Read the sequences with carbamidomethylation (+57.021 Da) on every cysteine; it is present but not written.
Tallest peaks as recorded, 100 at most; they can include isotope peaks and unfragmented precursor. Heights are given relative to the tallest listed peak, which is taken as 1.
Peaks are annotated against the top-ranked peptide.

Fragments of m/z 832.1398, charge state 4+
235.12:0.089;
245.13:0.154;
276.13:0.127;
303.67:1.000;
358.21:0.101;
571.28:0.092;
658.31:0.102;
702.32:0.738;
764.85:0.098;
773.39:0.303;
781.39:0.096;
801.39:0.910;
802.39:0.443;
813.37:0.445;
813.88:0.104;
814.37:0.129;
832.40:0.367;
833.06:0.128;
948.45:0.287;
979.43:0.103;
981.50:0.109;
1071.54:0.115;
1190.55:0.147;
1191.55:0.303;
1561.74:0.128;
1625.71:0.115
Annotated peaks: y13^2+ 764.85, y14 +P 1625.71, y14^2+ 813.37, y17^3+ +ALY 658.31, b5 571.28, b6 +M 702.32, b7 +V 801.39, b8 +F 948.45, b10 +QN 1190.55, y14-CH4SO 1561.74, a7 773.39, int PH 235.12, int FQ 276.13, b7 13C 802.39, y14^2+ 13C 813.88
Match: DRDIAMVFQNYALYPHMSVYDNM[+15.9949]AFGLK
Confidence: low
Also possible: DRDIAMVFQNYALYPHM[+15.9949]SVYDNMAFGLK [very low]
Protein match: Multiple sugar-binding transport ATP-binding protein MsmK (msmK, Q00752)
Protein positions: 76-103
Taxon: Streptococcus mutans
Precursor neutral mass: 3324.530 Da

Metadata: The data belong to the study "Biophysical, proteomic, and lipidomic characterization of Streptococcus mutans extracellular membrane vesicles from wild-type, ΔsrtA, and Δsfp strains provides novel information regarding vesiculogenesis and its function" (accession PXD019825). Origin (species): Streptococcus mutans serotype C. The sample: material: cytoplasmic membrane; medium: Terleckyj defined medium; genotype: wild type. Protein digestion was performed with trypsin. Data acquired on Q Exactive HF.